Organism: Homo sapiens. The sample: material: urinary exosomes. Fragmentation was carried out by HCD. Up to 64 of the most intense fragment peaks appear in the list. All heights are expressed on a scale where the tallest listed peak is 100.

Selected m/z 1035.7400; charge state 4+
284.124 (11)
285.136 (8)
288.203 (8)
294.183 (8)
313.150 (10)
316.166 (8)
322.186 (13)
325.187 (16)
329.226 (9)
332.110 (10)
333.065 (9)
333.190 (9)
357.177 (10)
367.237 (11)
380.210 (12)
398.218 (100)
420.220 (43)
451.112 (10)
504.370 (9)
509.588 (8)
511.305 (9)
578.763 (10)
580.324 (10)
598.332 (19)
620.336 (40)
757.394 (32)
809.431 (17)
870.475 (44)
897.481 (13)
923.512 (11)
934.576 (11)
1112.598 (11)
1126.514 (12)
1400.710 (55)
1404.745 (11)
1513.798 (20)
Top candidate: HFISPNIYC[Carbamidomethyl]C[Carbamidomethyl]GAGTAADTDMTTQLISSNLELHSLSTGR via the M+1 peak
Probability: 90%
Monoisotopic mass: 4137.9194 Da
Explained intensity: 66%
Cleavages seen: 11 of 37
Protein: Proteasome subunit beta type-7 (PSMB7, Q99436)
Location: 78-115
Protein's organism: Homo sapiens
Peak identities:
284.124 (11) <?>
285.136 (8) <b2>
288.203 (8) <?>
294.183 (8) <?>
313.150 (10) <?>
316.166 (8) <?>
322.186 (13) <?>
325.187 (16) <internal-PNI>
329.226 (9) <?>
332.110 (10) <internal-DTD>
333.065 (9) <?>
333.190 (9) <y3>
357.177 (10) <internal-NLE>
367.237 (11) <?>
380.210 (12) <b3-H2O>
398.218 (100) <b3>
420.220 (43) <y4>
451.112 (10) <?>
504.370 (9) <?>
509.588 (8) <?>
511.305 (9) <?>
578.763 (10) <?>
580.324 (10) <?>
598.332 (19) <?>
620.336 (40) <y6>
757.394 (32) <y7>
809.431 (17) <b7>
870.475 (44) <y8>
897.481 (13) <?>
923.512 (11) <?>
934.576 (11) <?>
1112.598 (11) <y10>
1126.514 (12) <?>
1400.710 (55) <y13>
1404.745 (11) <?>
1513.798 (20) <y14>